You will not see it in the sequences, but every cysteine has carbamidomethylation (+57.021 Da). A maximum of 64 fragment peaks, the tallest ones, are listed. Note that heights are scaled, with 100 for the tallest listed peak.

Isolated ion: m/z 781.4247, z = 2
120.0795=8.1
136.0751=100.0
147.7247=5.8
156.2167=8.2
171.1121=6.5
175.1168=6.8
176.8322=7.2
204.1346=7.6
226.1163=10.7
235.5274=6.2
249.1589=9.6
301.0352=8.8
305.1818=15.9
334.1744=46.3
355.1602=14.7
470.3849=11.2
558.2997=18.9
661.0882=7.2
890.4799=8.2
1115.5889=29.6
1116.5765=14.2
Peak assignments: immonium Y at 136.0751, b(2)+ at 171.1121, y(2)+ at 204.1346, PQ internal at 226.1163, y(3)+ at 305.1818, b(3)+ at 334.1744, PQE internal at 355.1602, y(10)++ at 558.2997, y(8)+ at 890.4799, y(10)+ at 1115.5889
Possible identities: {"IGYLPQELETITGK": "90%"}
Chemical formula: C71H116N16O23 | Calculated monoisotopic mass: 1560.8399 Da | Bond coverage: 6 of 13 | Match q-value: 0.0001 | Protein match: Putative ABC-type transport system, ATPase component (NITMOv2_4056, A0A0K2GHL6) | Residues: 66-79 | Residues the ladder does not order: I1-G2, P5-Q6, E7-I11, G13-K14

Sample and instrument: Organism: Nitrospira moscoviensis. Sample conditions: run type: fraction series; strain: M-1; genome: NZ_CP011801.1; material: cells; medium: NOB mineral salts medium with nitrite; setting: membrane bioreactor, steady state; extract: soluble protein fraction, high pH reversed-phase fractionated; fraction: high pH fraction 4. enzyme=trypsin. The instrument in this experiment was Q Exactive.